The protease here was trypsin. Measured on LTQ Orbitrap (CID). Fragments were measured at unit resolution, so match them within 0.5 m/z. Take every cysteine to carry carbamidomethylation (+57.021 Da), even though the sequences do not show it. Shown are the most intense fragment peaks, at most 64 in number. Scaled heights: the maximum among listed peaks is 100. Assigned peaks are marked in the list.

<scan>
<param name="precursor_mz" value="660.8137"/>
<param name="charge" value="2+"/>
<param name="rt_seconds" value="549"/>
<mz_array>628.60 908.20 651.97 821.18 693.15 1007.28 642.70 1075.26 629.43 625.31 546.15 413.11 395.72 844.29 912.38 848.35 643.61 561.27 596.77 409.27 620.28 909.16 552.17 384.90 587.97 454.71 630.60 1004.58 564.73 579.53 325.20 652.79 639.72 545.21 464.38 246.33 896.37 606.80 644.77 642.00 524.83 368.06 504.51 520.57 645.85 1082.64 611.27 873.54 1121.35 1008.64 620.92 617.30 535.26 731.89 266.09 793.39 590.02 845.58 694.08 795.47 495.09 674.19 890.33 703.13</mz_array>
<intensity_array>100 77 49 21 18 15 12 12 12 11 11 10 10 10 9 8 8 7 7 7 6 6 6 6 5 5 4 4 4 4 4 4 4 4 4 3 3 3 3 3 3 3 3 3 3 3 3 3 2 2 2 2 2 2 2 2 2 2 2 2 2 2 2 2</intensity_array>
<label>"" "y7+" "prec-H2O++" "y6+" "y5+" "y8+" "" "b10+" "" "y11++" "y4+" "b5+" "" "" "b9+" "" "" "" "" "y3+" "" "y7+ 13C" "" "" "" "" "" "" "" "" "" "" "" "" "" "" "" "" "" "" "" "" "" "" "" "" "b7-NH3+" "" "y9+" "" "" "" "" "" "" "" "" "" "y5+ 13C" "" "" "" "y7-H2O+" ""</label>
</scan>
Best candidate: AGANVSQM(ox)HYAR
How sure: near certain, 99%
Theoretical neutral mass: 1319.6041 Da | Neutral mass: 1319.613 Da | Residues the ladder does not order: G2-A3, A11-R12